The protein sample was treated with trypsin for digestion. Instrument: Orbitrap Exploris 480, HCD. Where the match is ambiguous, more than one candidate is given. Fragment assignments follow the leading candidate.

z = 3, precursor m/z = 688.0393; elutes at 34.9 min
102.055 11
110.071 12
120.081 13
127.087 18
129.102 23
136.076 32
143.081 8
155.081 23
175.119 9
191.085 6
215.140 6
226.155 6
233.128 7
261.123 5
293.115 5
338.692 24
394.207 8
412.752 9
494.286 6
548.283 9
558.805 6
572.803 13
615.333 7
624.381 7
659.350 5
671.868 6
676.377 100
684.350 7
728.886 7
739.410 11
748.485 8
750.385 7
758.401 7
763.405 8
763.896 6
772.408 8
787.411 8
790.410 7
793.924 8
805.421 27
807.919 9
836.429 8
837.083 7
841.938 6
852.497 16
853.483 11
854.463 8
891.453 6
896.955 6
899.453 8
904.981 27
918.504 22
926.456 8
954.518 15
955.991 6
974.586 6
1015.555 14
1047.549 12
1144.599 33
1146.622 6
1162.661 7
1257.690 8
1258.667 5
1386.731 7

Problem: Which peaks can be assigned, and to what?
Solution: 676.38 [y5], 338.69 [y5++], 805.42 [y6], 918.50 [y7], 1047.55 [y8], 854.46 [y13++], 904.98 [y14++], 954.52 [y15++], 155.08 [b2], 624.38 [b6], 739.41 [b7], 852.50 [b8], 1015.56 [b9], 1144.60 [b10], 572.80 [b10++], 1257.69 [b11], 1386.73 [b12], 129.10 [y1-H2O], 659.35 [y5-NH3], 787.41 [y6-H2O], 394.21 [y6-H2O++], 127.09 [a2], 226.16 [a3], 215.14 [internal-TI], 293.12 [internal-YE], 548.28 [internal-RDIY], 102.06 [imm. E], 120.08 [imm. F], 136.08 [imm. Y]

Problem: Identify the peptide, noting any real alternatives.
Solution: GPVTIRDIYELEPFREK
Assignment confidence: 0.99

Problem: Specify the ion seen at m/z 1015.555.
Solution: Ion b9 is the peak at m/z 1015.555: the first 9 residues (GPVTIRDIY), charge 1+.

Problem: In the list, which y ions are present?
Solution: y5, y6, y7, y8, y13, y14 and y15.